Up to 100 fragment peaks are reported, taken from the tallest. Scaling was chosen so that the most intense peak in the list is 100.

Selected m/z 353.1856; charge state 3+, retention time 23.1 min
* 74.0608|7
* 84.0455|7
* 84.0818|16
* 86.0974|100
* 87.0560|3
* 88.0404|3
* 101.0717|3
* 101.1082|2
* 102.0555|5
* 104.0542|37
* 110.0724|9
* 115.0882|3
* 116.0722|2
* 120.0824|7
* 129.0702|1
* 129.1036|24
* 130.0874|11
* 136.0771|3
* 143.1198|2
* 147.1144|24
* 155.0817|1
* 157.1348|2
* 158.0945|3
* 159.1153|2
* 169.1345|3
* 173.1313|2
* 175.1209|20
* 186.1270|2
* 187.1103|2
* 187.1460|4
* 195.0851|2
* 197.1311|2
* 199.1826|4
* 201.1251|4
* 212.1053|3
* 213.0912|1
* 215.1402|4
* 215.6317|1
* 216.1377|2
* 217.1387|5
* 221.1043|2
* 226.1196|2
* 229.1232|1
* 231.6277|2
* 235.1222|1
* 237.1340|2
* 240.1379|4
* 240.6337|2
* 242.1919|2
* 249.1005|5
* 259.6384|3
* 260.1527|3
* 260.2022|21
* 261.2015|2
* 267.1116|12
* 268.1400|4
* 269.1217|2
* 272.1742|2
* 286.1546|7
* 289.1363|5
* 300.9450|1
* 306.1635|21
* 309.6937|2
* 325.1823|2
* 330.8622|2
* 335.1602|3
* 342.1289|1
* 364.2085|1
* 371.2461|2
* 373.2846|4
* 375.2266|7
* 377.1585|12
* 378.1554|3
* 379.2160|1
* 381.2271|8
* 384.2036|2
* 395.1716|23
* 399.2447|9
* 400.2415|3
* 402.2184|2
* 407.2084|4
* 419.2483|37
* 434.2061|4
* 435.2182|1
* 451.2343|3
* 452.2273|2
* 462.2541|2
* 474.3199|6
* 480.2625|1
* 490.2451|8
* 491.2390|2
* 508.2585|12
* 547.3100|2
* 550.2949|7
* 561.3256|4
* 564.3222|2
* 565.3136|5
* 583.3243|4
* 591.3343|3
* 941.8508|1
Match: EHQLMLMR - 0.99
Chemical formula: C44H76N14O12S2
Theoretical neutral mass: 1056.5209 Da
Precursor mass error: +13.3 ppm
Matched intensity: 51%
Cleavage: one end was not made by the enzyme
Residues the ladder does not order: E1-H2
Assignments:
- 84.0455: immonium E-H2O
- 86.0974: immonium L/I
- 101.0717: immonium Q
- 102.0555: a1
- 104.0542: immonium M
- 110.0724: immonium H
- 158.0945: y1-NH3
- 175.1209: y1
- 249.1005: b2-H2O
- 267.1116: b2
- 289.1363: y2-NH3
- 306.1635: y2
- 377.1585: b3-H2O
- 379.2160: int HQL
- 395.1716: b3
- 402.2184: y3-NH3
- 419.2483: y3
- 480.2625: a4
- 490.2451: b4-H2O
- 508.2585: b4
- 550.2949: y4

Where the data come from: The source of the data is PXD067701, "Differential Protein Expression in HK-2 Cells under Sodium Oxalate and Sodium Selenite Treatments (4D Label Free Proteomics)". The sample analysed here came from Homo sapiens. The proteins had been digested by trypsin. The instrument was Q Exactive, and the fragmentation method was HCD.